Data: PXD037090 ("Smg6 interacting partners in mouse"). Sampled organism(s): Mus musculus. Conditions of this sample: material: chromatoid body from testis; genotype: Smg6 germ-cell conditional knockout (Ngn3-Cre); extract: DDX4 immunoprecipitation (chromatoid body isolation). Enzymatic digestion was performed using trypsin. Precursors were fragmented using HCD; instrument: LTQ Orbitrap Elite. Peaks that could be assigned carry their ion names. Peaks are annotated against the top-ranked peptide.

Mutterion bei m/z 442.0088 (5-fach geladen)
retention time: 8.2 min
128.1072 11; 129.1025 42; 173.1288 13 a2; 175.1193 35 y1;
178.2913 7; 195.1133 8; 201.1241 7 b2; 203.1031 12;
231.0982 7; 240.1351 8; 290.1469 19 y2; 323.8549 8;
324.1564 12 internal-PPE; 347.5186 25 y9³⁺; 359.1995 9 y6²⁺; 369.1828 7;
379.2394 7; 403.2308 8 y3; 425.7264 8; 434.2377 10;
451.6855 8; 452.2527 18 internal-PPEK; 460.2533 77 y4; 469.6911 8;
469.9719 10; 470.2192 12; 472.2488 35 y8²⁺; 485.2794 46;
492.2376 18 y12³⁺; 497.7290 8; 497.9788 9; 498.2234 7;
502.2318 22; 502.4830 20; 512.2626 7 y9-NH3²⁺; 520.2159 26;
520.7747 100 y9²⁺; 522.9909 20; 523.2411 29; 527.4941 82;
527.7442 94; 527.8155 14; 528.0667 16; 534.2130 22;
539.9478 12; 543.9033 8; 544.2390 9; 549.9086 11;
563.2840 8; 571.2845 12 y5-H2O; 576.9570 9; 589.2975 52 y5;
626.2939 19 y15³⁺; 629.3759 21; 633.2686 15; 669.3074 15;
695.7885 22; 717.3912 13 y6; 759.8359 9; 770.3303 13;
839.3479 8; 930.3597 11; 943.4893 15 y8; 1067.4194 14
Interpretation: VTEMRDHC(+57.02)HPPEKEGLDR
P(correct): 0.99
Chemical formula: C90H144N30O31S2 | Calculated monoisotopic mass: 2205.0055 Da | Bonds covered: 11 of 17 | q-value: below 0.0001 | Residues the ladder does not order: V1-T2, M4-D6, H7-H9, P11-E12